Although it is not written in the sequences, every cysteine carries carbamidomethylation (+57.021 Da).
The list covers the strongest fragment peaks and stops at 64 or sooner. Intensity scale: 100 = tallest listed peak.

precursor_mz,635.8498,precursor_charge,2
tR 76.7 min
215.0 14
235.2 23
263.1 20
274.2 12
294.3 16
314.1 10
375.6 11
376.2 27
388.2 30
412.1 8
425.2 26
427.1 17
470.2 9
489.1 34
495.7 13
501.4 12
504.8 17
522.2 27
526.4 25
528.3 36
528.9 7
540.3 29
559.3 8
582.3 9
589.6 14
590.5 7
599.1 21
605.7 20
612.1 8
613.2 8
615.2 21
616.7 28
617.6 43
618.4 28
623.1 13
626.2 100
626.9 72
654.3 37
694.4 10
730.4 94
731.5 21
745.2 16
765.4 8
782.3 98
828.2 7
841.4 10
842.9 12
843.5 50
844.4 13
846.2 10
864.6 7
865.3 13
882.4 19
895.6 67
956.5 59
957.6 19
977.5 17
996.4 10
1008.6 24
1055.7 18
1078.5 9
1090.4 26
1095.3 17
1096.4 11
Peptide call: DFLLQQTMLR(+6.02)
Reliability: 99%
Modifications: a heavy SILAC label on R10; Theoretical neutral mass: 1269.6847 Da; Precursor error: +0.3 ppm; Cleavages seen: 8 of 9; From protein: Lactoylglutathione lyase (Glo1, Q9CPU0); Protein's organism: Mus musculus; Stretches of unproven order: D1-F2
Ions assigned: 782.3: y6, 626.9: parent-H2O++, 895.6: y7, 654.3: y5, 489.1: b4, 376.2: b3, 425.2: y3, 1090.4: b9, 526.4: y4, 1008.6: y8, 235.2: a2, 263.1: b2, 977.5: b8, 504.8: y8++, 745.2: b6, 294.3: y2, 846.2: b7, 765.4: y6-NH3, 828.2: b7-H2O

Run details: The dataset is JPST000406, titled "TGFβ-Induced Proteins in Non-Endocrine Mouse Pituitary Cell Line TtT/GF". organism=Mus musculus. Experimental condition: strain: TtT/GF; material: cultured cells; silac mix: vehicle (light) and SB431542 TGFβ receptor I inhibitor (heavy); fraction: fraction 10. The protein sample was treated with trypsin for digestion. Instrument: LTQ Orbitrap. Fragments were measured at unit resolution, so match them within 0.5 m/z.